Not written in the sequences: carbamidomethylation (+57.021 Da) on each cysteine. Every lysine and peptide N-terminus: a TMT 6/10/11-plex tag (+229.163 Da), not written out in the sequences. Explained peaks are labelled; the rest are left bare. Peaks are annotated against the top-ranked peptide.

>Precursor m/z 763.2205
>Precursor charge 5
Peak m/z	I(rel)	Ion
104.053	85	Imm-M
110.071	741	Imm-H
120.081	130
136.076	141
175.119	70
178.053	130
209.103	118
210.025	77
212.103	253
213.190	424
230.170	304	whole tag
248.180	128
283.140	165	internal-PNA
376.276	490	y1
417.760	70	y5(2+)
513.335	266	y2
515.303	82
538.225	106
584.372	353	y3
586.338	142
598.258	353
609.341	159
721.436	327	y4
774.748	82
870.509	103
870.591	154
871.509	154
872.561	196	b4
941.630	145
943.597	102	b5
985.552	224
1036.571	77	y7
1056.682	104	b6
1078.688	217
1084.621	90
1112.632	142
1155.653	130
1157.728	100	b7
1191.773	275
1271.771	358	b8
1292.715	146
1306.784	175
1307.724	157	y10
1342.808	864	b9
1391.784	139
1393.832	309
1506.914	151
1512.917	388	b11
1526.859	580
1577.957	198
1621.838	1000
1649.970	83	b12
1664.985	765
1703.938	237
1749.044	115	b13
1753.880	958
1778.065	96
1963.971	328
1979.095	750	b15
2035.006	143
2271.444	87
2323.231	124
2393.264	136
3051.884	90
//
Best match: KVADALTNAVAHVDDMPNALSALSDLHAHK (confident)
Modified residues: only the fixed ones
Formula: C158[13C]12H278N43[15N]3O50S
Theoretical neutral mass: 3811.0659 Da
Explained intensity: 39%
Bond coverage: 17 of 29
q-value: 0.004
Protein: Hemoglobin subunit alpha (HBA1, P69905)
Location: 62-91
Precursor neutral mass: 3811.066 Da
Order taken from the database: K1-D4, V10-A11, M16-L20, S21-L23, S24-D25

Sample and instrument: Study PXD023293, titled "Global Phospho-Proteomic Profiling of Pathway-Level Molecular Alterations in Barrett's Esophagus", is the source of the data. The sample was taken from Homo sapiens. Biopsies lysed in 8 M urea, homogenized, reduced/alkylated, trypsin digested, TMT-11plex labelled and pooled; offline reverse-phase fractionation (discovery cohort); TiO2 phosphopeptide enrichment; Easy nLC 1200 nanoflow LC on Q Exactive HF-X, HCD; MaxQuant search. Peptides were generated by digestion with trypsin. Mass spectrometer used: Q Exactive HF-X. Peaks come from MaxQuant's processed lists, in which most multiply charged fragments are given as 1+.